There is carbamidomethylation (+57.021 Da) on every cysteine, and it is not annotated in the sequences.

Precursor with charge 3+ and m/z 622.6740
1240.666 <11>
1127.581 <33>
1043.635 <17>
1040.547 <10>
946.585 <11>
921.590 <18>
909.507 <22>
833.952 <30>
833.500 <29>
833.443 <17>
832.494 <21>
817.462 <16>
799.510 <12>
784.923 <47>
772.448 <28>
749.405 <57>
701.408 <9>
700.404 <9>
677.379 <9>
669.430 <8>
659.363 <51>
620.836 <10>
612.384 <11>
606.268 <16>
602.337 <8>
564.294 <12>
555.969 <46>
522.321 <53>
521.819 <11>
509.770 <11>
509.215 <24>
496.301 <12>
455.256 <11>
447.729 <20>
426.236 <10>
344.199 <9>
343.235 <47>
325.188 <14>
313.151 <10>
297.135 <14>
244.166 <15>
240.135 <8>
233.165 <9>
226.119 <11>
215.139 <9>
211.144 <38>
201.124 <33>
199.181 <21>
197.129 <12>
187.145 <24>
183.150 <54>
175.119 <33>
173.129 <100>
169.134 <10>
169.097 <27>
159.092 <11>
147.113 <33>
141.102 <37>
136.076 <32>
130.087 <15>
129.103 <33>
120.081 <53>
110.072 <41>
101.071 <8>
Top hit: SLPAGSLISMHIYALHR
Confidence: very strong
Other possibilities: none
Mods: none | Calculated monoisotopic mass: 1864.9982 Da | Share of listed intensity explained: 46% | Cleavages seen: 13 of 16 | Protein: Cytochrome P450 4B1 (CYP4B1, P13584) | Observed mass: 1865.000 Da | Residues the ladder does not order: S1-L2, A14-H16
Peaks accounted for:
173.13 a2
749.41 y13^2
659.36 y5
784.92 y14^2
555.97 y15^3
110.07 imm(H)
1127.58 y9
201.12 b2
175.12 y1
136.08 imm(Y)
833.95 y15^2 M+1
772.45 y6
909.51 y7
833.44 y15^2
564.29 y9^2
496.30 y4
226.12 int PAG
1240.67 y10
455.26 y7^2
313.15 int PAGS
620.84 y10^2
426.24 b5
1040.55 y8
677.38 y11^2

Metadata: Organism of origin: Homo sapiens. The sample: material: bladder tissue; method: LC-MS/MS, Q Exactive HF. Digestion enzyme: trypsin. Fragmented by HCD.